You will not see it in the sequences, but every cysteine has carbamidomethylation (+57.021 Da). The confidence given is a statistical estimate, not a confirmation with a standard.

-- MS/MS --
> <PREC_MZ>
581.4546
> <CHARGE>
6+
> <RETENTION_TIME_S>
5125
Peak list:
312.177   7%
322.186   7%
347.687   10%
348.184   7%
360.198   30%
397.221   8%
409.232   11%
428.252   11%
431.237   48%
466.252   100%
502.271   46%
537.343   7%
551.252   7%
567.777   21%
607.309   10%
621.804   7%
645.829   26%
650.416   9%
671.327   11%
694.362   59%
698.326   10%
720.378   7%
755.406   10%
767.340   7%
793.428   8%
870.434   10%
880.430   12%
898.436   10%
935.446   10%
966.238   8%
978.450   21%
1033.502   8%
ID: ALHDNFSIKEGLM[+15.9949]TTIHAYTGDQMVLDGPHR 65% or ALHDNFSIKEGLMTTIHAYTGDQM[+15.9949]VLDGPHR 25%
Localization is not certain.
Source protein: Glyceraldehyde-3-phosphate dehydrogenase (gapC, Q8DVV3)
Species: Streptococcus mutans
What each peak is (first sequence):
312.177 y2 +HR
409.232 y3 +P
466.252 y4 +G
694.362 y6 +LD
347.687 y6(2+)
793.428 y7 +V
397.221 y7(2+)
671.327 y18(3+)
322.186 b3 +ALH
551.252 b5 +DN
698.326 b6 +F
898.436 b8 +SI
767.340 b7-H2O
880.430 b8-H2O
428.252 internal IKEG

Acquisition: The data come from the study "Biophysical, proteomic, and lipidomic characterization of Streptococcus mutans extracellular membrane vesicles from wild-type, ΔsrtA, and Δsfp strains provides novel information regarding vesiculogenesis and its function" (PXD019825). Material from Streptococcus mutans serotype C was analysed. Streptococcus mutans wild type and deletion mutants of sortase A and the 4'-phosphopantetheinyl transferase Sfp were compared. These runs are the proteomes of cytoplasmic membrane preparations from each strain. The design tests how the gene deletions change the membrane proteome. Sample details: material: cytoplasmic membrane; medium: Terleckyj defined medium; genotype: sfp deletion. Peptides were produced with trypsin as the protease. Instrument of acquisition: Q Exactive HF.